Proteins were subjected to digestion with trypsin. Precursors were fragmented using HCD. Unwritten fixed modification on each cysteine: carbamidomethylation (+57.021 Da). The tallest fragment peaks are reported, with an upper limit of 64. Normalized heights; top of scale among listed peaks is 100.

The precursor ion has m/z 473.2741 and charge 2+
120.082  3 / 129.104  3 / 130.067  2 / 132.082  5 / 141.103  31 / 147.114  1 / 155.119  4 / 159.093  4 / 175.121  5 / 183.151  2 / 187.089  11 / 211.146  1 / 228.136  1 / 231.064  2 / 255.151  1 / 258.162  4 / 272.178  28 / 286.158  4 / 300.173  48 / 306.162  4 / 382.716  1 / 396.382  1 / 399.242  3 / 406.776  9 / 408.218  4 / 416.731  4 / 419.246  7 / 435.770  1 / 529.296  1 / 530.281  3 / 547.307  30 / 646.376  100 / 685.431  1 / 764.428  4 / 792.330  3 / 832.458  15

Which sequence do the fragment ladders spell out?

The precursor ion at m/z 473.2741 carries charge 2+, so its neutral mass is 944.534 Da.

y ions, from the C-terminus, starting at water plus a proton (19.018):
y1 175.121: +156.103 = R
y2 306.162: +131.041 = M
y3 419.246: +113.084 = L/I
y4 547.307: +128.061 = Q
y5 646.376: +99.069 = V
y6 832.458: +186.082 = W
Taking the last y ion from MH+ leaves 113.08 = L/I

Series: b; read from: N-terminus; start: a proton (1.007):
b2 300.173: +299.166 = possibly L/I + W (order not shown)
b3 399.242: +99.069 = V

The peptide matched here is LWVQLMR; its mass is calculated as 944.527 Da. The steps do not tell L from I, so the letters chosen there are not shown by the ladders.

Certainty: 99%
Fragment assignments:
* 175.121 = y1
* 306.162 = y2
* 419.246 = y3
* 547.307 = y4
* 646.376 = y5
* 832.458 = y6
* 416.731 = y6++
* 300.173 = b2
* 399.242 = b3
* 529.296 = y4-H2O
* 530.281 = y4-NH3
* 408.218 = y6-NH3++
* 272.178 = a2
* 228.136 = internal VQ
* 258.162 = internal WV-CO
* 286.158 = internal WV
* 159.093 = imm. W